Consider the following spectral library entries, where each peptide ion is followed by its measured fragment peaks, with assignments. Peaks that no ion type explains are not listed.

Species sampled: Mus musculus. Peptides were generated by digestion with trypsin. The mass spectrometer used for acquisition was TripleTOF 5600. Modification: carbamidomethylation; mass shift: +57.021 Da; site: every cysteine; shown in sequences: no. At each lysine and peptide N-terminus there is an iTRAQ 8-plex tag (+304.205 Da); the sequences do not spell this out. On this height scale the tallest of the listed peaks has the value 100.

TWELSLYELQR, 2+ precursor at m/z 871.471
175.117	52	y_1
406.256	66	b_1
416.263	37	y_3
708.370	34	y_5
721.380	58	b_3
821.451	19	y_6
834.457	18	b_4
891.463	31	y_7-NH3
903.488	24	b_5-H2O
908.485	48	y_7
1004.546	20	y_8-NH3
1021.563	68	y_8
1034.588	32	b_6
1150.612	48	y_9
1197.664	19	b_7
1326.678	23	b_8
1336.677	100	y_10
Confidence in the match: almost certain, 99%

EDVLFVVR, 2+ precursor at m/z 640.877
158.091	6	y_1-NH3
175.120	27	y_1
257.162	6	y_2-NH3
274.185	6	y_2
434.253	8	b_1
520.314	7	y_4
549.277	16	b_2
633.404	6	y_5
648.350	12	b_3
732.468	19	y_6
761.428	13	b_4
847.510	8	y_7
908.505	6	b_5
1007.554	5	b_6
1280.745	100	prec
Confidence in the match: almost certain, 99%